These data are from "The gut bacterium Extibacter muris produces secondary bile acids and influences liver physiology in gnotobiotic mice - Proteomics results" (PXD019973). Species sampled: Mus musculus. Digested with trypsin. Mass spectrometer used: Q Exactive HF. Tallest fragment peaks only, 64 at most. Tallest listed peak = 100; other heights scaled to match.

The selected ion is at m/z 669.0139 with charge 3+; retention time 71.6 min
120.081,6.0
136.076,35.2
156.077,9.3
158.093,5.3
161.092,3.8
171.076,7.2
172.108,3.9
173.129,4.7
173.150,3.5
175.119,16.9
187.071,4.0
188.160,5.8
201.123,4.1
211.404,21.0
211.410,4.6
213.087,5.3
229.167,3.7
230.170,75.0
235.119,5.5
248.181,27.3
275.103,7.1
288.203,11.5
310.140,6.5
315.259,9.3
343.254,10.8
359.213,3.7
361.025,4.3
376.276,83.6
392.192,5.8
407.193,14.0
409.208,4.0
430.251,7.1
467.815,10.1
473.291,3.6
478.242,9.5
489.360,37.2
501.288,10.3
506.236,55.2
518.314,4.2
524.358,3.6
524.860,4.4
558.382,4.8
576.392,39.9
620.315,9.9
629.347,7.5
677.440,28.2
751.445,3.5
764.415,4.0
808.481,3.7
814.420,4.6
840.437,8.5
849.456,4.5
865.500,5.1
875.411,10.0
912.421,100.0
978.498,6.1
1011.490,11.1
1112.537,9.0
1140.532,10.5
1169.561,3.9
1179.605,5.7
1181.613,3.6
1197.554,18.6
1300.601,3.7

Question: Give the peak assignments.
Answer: 376.276 y1 +K(+229.16), 489.360 y2 +L, 576.392 y3 +S, 677.440 y4 +T, 808.481 y5 +M, 865.500 y6 +G, 506.236 b4, 912.421 b8, 1011.490 b9 +V, 1140.532 b10 +E, 1197.554 b11 +G, 558.382 y3-H2O, 275.103 b2-H2O, 478.242 a4, 1112.537 a10, 1169.561 a11, 173.129 int. SL-CO, 187.071 int. EG, 201.123 int. SL, 213.087 int. PD, 310.140 int. PPD, 407.193 int. PPPD, 409.208 int. PPDV, 136.076 Y immonium, 230.170 tag ion

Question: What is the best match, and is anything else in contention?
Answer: (+42.01)-SYGRPPPDVEGMTSLK(+229.16)
ID confidence: confident, 99%

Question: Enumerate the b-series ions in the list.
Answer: b4, b8, b9, b10 and b11.

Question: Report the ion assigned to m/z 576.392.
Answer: The signal at m/z 576.392 is annotated y3: the last 3 residues (SLK), charge 1+.

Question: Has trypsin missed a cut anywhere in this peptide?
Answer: Zero missed sites.

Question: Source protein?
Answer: Serine/arginine-rich splicing factor 2 (Srsf2, Q62093), residues 2 to 17.